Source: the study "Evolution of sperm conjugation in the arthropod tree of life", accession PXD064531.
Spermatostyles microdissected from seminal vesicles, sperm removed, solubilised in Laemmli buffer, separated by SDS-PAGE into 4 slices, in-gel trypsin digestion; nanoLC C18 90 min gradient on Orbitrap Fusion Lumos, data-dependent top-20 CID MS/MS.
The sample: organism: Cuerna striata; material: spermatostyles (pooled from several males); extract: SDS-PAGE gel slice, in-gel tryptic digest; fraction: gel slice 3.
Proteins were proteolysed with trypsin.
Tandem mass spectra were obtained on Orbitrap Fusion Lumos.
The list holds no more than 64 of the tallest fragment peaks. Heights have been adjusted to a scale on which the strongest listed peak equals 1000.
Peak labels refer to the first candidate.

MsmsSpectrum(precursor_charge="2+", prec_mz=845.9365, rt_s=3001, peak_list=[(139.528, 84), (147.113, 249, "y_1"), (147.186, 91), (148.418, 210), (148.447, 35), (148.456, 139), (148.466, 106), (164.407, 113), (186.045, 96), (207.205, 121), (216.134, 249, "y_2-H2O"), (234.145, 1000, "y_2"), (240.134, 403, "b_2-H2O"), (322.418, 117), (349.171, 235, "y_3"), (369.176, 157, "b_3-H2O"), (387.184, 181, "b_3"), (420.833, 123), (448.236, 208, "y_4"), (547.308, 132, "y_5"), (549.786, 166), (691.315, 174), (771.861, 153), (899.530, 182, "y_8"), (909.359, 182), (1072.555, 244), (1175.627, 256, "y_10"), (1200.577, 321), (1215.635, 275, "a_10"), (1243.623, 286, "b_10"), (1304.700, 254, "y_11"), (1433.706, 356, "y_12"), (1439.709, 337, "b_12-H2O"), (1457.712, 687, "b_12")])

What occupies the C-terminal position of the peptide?
K = lysine.

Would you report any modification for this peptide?
No modification to report.

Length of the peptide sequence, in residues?
14 residues long.

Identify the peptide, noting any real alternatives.
EKEEFERPVVVDSK
Probability correct: 99%

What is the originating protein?
Uncharacterized protein (g.20466, A0A1B6F4J5, Cuerna arida), residues 61 to 74.

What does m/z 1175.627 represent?
The ion y_10 accounts for m/z 1175.627: the last 10 residues (FERPVVVDSK), charge 1+.

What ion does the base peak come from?
The identity of the m/z 234.145 peak is y_2: the last 2 residues (SK), charge 1+.

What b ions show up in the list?
b3, b10 and b12.